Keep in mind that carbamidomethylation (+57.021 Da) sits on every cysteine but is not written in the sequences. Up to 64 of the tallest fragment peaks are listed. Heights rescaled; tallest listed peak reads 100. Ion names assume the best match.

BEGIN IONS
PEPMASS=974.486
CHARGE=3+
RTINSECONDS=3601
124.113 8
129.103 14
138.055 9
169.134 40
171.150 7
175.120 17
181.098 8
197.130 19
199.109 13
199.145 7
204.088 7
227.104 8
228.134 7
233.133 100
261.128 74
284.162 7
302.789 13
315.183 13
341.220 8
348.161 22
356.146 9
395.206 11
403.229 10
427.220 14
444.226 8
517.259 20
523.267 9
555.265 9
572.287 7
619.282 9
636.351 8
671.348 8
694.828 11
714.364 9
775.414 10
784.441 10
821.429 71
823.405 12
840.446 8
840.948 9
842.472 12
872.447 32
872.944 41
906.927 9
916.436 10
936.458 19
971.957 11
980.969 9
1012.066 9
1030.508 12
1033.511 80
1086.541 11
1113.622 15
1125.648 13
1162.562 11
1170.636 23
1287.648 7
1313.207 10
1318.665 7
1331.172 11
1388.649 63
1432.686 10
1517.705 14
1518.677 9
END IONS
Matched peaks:
175.12 → y1
395.21 → y3
523.27 → y4
636.35 → y5
821.43 → y7
936.46 → y8
1033.51 → y9
517.26 → y9^2
1162.56 → y10
1388.65 → y12
694.83 → y12^2
1517.71 → y13
823.41 → y14^2
916.44 → y15^2
1086.54 → y18^2
1287.65 → y22^2
1331.17 → y23^2
261.13 → b2
348.16 → b3
971.96 → y16-NH3^2
197.13 → b2-CH4SO
284.16 → b3-CH4SO
619.28 → b6-H2O
233.13 → a2
199.11 → internal EP-CO
227.10 → internal EP
228.13 → internal VQ
315.18 → internal WK
341.22 → internal LVQ
356.15 → internal EPE
444.23 → internal WKE
572.29 → internal QWKE
Suggested sequence: M[Oxidation]LSSTTILVQWKEPEEPN[Deamidated]GQIQGYR
Probability correct: 99%
Modifications: oxidation on M1 and deamidation on N18
Theoretical neutral mass: 2920.4277 Da
Bonds covered: 15 of 24
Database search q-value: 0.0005
Observed mass: 2920.436 Da

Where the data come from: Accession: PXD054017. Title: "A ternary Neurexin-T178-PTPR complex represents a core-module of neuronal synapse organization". Species in the dataset: Mus musculus and Rattus norvegicus. Digestion of the proteins employed trypsin. Fragmentation = HCD.